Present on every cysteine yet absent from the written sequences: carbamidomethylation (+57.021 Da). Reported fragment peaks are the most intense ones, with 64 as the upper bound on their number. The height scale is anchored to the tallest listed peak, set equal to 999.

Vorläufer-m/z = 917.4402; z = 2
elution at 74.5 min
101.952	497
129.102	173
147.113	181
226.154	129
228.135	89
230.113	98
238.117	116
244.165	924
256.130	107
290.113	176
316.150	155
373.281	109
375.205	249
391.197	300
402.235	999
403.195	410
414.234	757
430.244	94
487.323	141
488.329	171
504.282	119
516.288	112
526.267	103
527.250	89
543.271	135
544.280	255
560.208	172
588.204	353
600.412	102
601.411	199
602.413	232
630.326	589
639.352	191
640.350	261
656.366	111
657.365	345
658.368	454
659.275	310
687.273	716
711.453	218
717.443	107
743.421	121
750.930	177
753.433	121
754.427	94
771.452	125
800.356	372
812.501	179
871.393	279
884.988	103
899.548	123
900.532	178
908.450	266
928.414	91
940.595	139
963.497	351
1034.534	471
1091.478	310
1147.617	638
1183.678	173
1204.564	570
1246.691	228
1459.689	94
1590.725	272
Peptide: YGDDHVIAGYIPSAMPK - probable, 90%
Modifications: none
Monoisotopic mass: 1832.8767 Da
Bond coverage: 10 of 16
Measured neutral mass: 1832.866 Da
Assigned peaks: y1-18 at 129.102; y1 at 147.113; y2-18 at 226.154; internal PSA-18 at 238.117; y2 at 244.165; internal PSA at 256.130; y3 at 375.205; a5 at 560.208; b5 at 588.204; y6 at 630.326; a6 at 659.275; b6 at 687.273; b7 at 800.356; b8 at 871.393; b9 at 928.414; y9 at 963.497; y10 at 1034.534; b10 at 1091.478; y11 at 1147.617; b11 at 1204.564; y12 at 1246.691; b14 at 1459.689; b15 at 1590.725

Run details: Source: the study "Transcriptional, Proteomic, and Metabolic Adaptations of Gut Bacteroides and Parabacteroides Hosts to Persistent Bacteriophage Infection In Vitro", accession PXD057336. The digest was prepared with trypsin. Run on Orbitrap Exploris 480, fragmented with HCD.